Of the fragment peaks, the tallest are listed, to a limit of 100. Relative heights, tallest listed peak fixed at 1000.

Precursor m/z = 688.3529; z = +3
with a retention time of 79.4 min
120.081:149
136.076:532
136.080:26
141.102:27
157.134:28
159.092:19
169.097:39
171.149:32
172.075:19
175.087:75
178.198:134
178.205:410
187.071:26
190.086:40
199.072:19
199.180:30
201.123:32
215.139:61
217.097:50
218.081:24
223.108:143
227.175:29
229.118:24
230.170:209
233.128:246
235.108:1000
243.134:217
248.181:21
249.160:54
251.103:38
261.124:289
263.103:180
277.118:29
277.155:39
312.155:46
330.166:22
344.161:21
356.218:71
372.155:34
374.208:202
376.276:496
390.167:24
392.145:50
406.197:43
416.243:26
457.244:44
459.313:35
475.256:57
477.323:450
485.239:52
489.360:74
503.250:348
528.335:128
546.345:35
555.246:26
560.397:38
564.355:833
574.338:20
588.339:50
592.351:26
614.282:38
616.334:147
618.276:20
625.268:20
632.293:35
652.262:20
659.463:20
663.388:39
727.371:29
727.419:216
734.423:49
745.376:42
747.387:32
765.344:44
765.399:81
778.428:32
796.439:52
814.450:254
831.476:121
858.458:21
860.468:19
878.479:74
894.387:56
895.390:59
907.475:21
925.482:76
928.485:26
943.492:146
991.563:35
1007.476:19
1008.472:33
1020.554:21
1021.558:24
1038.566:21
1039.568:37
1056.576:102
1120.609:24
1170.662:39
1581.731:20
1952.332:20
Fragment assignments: 120.081 = F immonium, 136.076 = Y immonium, 199.180 = internal-IL-CO, 215.139 = internal-LE-CO, 223.108 = internal-SY-CO, 227.175 = internal-IL, 230.170 = tag ion, 233.128 = internal-PY-CO, 235.108 = a2, 243.134 = internal-LE, 249.160 = internal-YL-CO, 251.103 = internal-SY, 261.124 = internal-PY, 263.103 = b2, 277.118 = internal-FE, 277.155 = internal-YL, 312.155 = internal-LES-H2O, 330.166 = internal-LES, 356.218 = internal-LEI, 372.155 = internal-EPY-H2O, 374.208 = internal-PYL, 376.276 = y1, 390.167 = internal-EPY, 392.145 = b3, 406.197 = internal-YLE, 459.313 = y2-H2O, 477.323 = y2, 503.250 = internal-EPYL, 546.345 = y3-H2O, 564.355 = y3, 616.334 = internal-PYLEI, 652.262 = b5, 727.419 = y4, 765.344 = b6, 796.439 = y5-H2O, 814.450 = y5, 894.387 = b7, 895.390 = b7 iso1, 925.482 = y6-H2O, 943.492 = y6, 1007.476 = b8, 1038.566 = y7-H2O, 1056.576 = y7
Candidate sequences:
- DFEPYLEILESYSTK[TMT6plex]: near certain
PTMs: a TMT 6/10/11-plex tag on K15; Elemental formula: C93[13C]4H144N17[15N]O31; Mass error: +0.9 ppm; Explained intensity: 74%; Cleavages seen: 12 of 14; Protein match: Sphingosine-1-phosphate lyase 1 (Sgpl1, Q8R0X7); Location: 11-25; Taxon: Mus musculus; Order not fixed by the main ion series: D1-F2, P4-Y5

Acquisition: The sample analysed here came from Mus musculus. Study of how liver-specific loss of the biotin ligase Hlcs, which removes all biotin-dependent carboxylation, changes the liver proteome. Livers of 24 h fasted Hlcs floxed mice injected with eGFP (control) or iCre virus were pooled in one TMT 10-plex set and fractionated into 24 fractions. Sample conditions: run type: fraction series; material: liver; genotype: Hlcs floxed; time: 24 h fasted; tmt mix: eGFP-injected control and iCre-injected Hlcs liver knockout; fraction: 13. Protein cleavage by trypsin. Spectra were recorded on Orbitrap Fusion Lumos using HCD fragmentation.